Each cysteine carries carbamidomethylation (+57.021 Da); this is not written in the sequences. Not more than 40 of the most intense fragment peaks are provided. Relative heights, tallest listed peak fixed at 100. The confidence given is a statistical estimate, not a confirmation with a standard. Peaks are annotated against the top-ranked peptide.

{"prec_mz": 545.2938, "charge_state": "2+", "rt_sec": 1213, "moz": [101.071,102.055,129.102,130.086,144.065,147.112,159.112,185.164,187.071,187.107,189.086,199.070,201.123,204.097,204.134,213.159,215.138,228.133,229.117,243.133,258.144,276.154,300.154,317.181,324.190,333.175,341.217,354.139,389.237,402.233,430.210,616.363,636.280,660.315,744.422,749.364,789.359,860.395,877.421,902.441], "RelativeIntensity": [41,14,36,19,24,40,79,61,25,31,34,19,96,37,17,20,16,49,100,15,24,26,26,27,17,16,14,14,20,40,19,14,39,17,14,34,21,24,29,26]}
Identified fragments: [(147.112, "y1 +K"), (276.154, "y2 +E"), (333.175, "y3 +G"), (636.280, "y6 +SSE"), (749.364, "y7 +I"), (877.421, "y8 +Q"), (213.159, "b2 +VI"), (341.217, "b3 +Q"), (129.102, "y1-H2O"), (130.086, "y1-NH3"), (258.144, "y2-H2O"), (860.395, "y8-NH3"), (430.210, "y8-H2O²⁺"), (324.190, "b3-NH3"), (185.164, "a2"), (101.071, "imm(Q)"), (102.055, "imm(E)")]
Candidates, best first:
#1 VIQISSEGEK - secure, 99%
Modified residues: none
Chemical formula: C46H80N12O18
Monoisotopic mass: 1088.5714 Da
Matched intensity: 38%
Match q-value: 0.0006
From protein: Uncharacterized protein LOC116289438 (LOC116289438, A0A6P8HHZ6)
Position in protein: 169-178
Precursor neutral mass: 1088.573 Da
Order taken from the database: V1-I2, S5-E7

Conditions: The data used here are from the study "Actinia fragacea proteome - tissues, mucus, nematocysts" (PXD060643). Species of origin: Actinia fragacea. Experimental condition: extract: SDT buffer protein extract, trypsin digest. Digestion: trypsin. Data acquired on Q Exactive HF.